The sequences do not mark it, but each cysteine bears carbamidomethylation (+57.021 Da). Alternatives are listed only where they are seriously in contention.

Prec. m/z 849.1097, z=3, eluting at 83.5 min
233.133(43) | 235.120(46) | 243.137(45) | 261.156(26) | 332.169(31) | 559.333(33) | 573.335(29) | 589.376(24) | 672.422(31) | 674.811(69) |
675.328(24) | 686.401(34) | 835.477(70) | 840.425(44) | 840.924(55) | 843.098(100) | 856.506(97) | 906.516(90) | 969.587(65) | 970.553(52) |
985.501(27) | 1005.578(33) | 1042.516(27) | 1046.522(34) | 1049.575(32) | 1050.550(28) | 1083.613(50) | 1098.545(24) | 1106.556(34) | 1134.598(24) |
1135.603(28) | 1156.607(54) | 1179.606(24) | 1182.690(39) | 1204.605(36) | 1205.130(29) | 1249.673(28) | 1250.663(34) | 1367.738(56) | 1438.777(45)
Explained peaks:
235.120 → b2
559.333 → y5
835.477 → y7
843.098 → prec-H2O(3+)
985.501 → y16(2+)
1106.556 → y18(2+)
1204.605 → y20(2+)
Candidate sequences:
  HPVEIFYTPEPERDYLEAAIR, possible, 60%

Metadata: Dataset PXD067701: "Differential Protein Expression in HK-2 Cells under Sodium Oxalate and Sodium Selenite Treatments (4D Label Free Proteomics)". Sample species: Homo sapiens. The sample: strain: HK-2; material: cells. Proteins were digested with trypsin. MS2 spectra: HCD, acquired on Q Exactive.